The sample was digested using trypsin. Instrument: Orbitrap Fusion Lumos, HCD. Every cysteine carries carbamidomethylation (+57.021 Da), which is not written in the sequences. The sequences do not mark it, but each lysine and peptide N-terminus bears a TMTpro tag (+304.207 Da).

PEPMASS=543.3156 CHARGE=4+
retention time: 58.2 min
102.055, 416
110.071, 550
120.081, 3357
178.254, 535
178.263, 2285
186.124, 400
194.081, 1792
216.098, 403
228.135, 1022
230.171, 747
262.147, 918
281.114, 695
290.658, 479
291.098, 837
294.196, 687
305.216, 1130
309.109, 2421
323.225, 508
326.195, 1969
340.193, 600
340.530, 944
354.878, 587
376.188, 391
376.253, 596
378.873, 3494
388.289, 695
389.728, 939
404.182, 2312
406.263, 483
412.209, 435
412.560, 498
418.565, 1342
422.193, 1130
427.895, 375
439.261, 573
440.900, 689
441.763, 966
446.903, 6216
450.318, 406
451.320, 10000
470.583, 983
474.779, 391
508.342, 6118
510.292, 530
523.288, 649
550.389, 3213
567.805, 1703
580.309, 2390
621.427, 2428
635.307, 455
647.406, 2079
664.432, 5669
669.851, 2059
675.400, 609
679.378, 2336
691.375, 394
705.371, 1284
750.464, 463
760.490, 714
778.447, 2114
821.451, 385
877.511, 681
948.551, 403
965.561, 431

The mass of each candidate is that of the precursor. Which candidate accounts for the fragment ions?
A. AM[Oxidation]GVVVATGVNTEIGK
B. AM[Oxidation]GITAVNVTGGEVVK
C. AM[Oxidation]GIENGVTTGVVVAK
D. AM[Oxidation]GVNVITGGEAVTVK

Select A (AM[Oxidation]GVVVATGVNTEIGK).

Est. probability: 99%
Identified fragments: 451.320 y1+ | 508.342 y2+ | 621.427 y3+ | 580.309 b3+ | 679.378 b4+ | 778.447 b5+ | 305.216 tag ion | 877.511 b6+ | 523.288 b2+ | 376.253 b1+ | 750.464 y4+ | 965.561 y6+ | 102.055 Imm-E | 948.551 b7+